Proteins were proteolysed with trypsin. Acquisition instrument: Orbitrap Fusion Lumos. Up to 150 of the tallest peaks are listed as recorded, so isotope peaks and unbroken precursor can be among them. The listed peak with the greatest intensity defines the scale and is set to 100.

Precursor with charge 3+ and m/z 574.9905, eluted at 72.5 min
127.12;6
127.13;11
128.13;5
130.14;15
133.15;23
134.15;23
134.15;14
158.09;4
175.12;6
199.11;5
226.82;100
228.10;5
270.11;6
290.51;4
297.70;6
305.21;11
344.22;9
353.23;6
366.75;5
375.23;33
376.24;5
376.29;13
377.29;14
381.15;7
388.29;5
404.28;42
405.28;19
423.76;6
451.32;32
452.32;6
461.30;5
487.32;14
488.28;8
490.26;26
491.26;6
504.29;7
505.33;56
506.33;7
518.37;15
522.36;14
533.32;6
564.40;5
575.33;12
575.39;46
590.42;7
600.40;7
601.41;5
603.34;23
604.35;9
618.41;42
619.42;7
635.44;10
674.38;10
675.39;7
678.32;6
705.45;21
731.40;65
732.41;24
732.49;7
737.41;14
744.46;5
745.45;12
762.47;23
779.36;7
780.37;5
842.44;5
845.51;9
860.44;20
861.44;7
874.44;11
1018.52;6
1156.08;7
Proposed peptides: {"(+304.21)-VTLSGTEGALDSLR": "99%"}
Formula: C67[13C]7H128N18[15N]2O26
Precursor neutral mass: 1721.950 Da
Order not shown by the fragments: S12-L13
Labelled peaks:
731.40: y7
505.33: b2
404.28: b1
618.41: b3
375.23: y3
490.26: y4
732.41: y7 isotope
133.15: tag reporter
603.34: y5
762.47: b5
134.15: tag reporter
705.45: b4
860.44: y8
405.28: b1 isotope
130.14: tag reporter
134.15: tag reporter
487.32: b2-H2O
376.29: a1
127.13: tag reporter
305.21: whole tag
674.38: y6
845.51: b6-H2O
604.35: y5 isotope
600.40: b3-H2O
506.33: b2 isotope
590.42: a3
675.39: y6 isotope
619.42: b3 isotope
861.44: y8 isotope
175.12: y1
127.12: tag reporter
1018.52: y10
491.26: y4 isotope
842.44: y8-H2O
601.41: b3-H2O isotope
376.24: y3 isotope
128.13: tag reporter
744.46: b5-H2O
158.09: y1-NH3